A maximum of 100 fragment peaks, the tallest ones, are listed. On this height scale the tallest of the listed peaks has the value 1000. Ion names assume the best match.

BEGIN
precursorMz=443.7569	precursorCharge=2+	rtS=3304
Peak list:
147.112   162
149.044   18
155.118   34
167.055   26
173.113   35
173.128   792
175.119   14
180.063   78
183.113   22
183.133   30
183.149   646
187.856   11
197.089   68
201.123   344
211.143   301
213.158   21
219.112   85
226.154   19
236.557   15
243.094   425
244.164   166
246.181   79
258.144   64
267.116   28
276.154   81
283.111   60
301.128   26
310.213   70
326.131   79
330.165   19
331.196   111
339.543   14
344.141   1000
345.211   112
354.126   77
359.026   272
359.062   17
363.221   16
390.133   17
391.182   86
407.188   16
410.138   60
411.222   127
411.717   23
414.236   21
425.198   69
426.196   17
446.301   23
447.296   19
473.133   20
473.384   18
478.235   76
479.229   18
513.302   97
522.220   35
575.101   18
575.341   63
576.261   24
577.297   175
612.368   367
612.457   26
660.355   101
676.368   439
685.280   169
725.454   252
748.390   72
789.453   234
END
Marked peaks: 183.149 = a(2)+, 676.368 = y(6)+, 612.368 = y(6)-CH4SO+, 211.143 = b(2)+, 725.454 = y(7)-CH4SO+, 789.453 = y(7)+, 577.297 = y(5)+, 244.164 = y(2)+, 147.112 = y(1)+, 331.196 = y(3)+, 513.302 = y(5)-CH4SO+, 478.235 = y(4)+, 310.213 = b(3)+, 414.236 = y(4)-CH4SO+, 226.154 = y(2)-H2O+
Peptide candidates:
#1 PLVVM[+15.9949]SPK (confidence 99%)
Mods: oxidation on M5; Monoisotopic mass: 885.4994 Da; Precursor error: -0.1 ppm; Share of listed intensity explained: 39%; Bond coverage: 7 of 7; Stretches of unproven order: none

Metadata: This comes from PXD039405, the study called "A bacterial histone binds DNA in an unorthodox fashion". The proteins had been digested by trypsin. Ion dissociation was performed by HCD.